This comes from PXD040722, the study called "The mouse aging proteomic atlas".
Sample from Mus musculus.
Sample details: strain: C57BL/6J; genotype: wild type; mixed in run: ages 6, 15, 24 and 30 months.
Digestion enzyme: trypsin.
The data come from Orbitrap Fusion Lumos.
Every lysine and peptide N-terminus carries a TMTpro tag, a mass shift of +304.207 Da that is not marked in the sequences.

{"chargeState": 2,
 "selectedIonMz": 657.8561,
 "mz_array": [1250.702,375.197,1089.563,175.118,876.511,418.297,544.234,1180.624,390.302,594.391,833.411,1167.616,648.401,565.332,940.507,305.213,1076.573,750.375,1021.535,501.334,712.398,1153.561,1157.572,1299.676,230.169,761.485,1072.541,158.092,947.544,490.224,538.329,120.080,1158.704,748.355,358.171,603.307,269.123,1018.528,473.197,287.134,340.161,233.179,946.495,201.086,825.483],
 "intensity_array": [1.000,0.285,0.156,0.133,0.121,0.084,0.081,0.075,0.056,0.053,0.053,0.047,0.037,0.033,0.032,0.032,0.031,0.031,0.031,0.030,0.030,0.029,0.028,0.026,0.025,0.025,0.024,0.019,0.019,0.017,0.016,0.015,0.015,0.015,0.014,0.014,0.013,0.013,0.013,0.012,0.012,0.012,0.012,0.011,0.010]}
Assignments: 175.118 [y1]; 375.197 [y3]; 490.224 [y4]; 603.307 [y5]; 750.375 [y6]; 418.297 [b1]; 565.332 [b2]; 712.398 [b3]; 825.483 [b4]; 940.507 [b5]; 158.092 [y1-NH3]; 287.134 [y2-NH3]; 358.171 [y3-NH3]; 473.197 [y4-NH3]; 833.411 [y7-CH4SO]; 501.334 [b2-CH4SO]; 648.401 [b3-CH4SO]; 761.485 [b4-CH4SO]; 876.511 [b5-CH4SO]; 947.544 [b6-CH4SO]; 390.302 [a1]; 120.080 [imm(F)]; 305.213 [cleaved tag]
Call: LM(+15.99)FLDAER
Certainty: 99%
Theoretical neutral mass: 1313.6974 Da
Share of listed intensity explained: 39%
Backbone bonds with an ion: 6 of 7